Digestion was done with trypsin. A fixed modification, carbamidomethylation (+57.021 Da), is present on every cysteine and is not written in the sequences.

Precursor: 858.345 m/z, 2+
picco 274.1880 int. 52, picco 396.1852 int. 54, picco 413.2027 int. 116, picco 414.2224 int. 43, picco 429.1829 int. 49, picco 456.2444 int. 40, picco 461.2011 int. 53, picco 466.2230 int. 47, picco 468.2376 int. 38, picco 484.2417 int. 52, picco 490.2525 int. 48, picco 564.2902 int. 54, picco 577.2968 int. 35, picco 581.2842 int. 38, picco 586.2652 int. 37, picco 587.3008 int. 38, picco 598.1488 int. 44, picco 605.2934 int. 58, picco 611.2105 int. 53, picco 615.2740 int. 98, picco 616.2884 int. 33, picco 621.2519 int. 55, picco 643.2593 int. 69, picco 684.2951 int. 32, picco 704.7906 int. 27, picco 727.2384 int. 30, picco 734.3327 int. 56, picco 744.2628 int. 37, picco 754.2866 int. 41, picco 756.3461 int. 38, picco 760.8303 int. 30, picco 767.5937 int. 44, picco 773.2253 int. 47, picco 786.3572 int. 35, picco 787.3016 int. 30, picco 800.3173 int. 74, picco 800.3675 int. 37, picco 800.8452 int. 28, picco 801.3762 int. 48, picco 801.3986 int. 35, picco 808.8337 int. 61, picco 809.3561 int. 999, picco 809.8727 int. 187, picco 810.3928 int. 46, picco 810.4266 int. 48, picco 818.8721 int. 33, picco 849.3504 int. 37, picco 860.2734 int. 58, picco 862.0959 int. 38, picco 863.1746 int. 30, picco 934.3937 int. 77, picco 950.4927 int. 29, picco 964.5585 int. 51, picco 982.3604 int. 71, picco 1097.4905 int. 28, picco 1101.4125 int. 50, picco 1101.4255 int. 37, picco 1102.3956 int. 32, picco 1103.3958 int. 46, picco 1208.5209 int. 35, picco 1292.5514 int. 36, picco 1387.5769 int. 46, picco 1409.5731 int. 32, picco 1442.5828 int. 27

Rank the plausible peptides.
- PLDSAMS(+79.97)AEEDTDVR, firm

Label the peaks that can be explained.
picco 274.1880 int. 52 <y2>, picco 396.1852 int. 54 <unassigned>, picco 413.2027 int. 116 <b4>, picco 414.2224 int. 43 <unassigned>, picco 429.1829 int. 49 <unassigned>, picco 456.2444 int. 40 <a5>, picco 461.2011 int. 53 <unassigned>, picco 466.2230 int. 47 <unassigned>, picco 468.2376 int. 38 <unassigned>, picco 484.2417 int. 52 <b5>, picco 490.2525 int. 48 <unassigned>, picco 564.2902 int. 54 <unassigned>, picco 577.2968 int. 35 <unassigned>, picco 581.2842 int. 38 <unassigned>, picco 586.2652 int. 37 <unassigned>, picco 587.3008 int. 38 <unassigned>, picco 598.1488 int. 44 <unassigned>, picco 605.2934 int. 58 <y5>, picco 611.2105 int. 53 <unassigned>, picco 615.2740 int. 98 <b6>, picco 616.2884 int. 33 <unassigned>, picco 621.2519 int. 55 <unassigned>, picco 643.2593 int. 69 <unassigned>, picco 684.2951 int. 32 <b7-H3PO4>, picco 704.7906 int. 27 <unassigned>, picco 727.2384 int. 30 <unassigned>, picco 734.3327 int. 56 <y6>, picco 744.2628 int. 37 <y13-H2O++>, picco 754.2866 int. 41 <unassigned>, picco 756.3461 int. 38 <unassigned>, picco 760.8303 int. 30 <y14-H3PO4++>, picco 767.5937 int. 44 <unassigned>, picco 773.2253 int. 47 <unassigned>, picco 786.3572 int. 35 <unassigned>, picco 787.3016 int. 30 <unassigned>, picco 800.3173 int. 74 <unassigned>, picco 800.3675 int. 37 <unassigned>, picco 800.8452 int. 28 <unassigned>, picco 801.3762 int. 48 <unassigned>, picco 801.3986 int. 35 <unassigned>, picco 808.8337 int. 61 <unassigned>, picco 809.3561 int. 999 <precursor-H3PO4++>, picco 809.8727 int. 187 <unassigned>, picco 810.3928 int. 46 <unassigned>, picco 810.4266 int. 48 <unassigned>, picco 818.8721 int. 33 <unassigned>, picco 849.3504 int. 37 <precursor-H2O++>, picco 860.2734 int. 58 <unassigned>, picco 862.0959 int. 38 <unassigned>, picco 863.1746 int. 30 <unassigned>, picco 934.3937 int. 77 <unassigned>, picco 950.4927 int. 29 <unassigned>, picco 964.5585 int. 51 <unassigned>, picco 982.3604 int. 71 <b9>, picco 1097.4905 int. 28 <unassigned>, picco 1101.4125 int. 50 <y9>, picco 1101.4255 int. 37 <unassigned>, picco 1102.3956 int. 32 <unassigned>, picco 1103.3958 int. 46 <unassigned>, picco 1208.5209 int. 35 <unassigned>, picco 1292.5514 int. 36 <y12-H3PO4>, picco 1387.5769 int. 46 <unassigned>, picco 1409.5731 int. 32 <unassigned>, picco 1442.5828 int. 27 <unassigned>

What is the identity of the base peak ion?
m/z 809.3561 is assigned as precursor-H3PO4++, that is, the whole peptide after loss of phosphoric acid.

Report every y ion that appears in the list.
y2, y5, y6 and y9.

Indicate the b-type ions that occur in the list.
b4, b5, b6 and b9.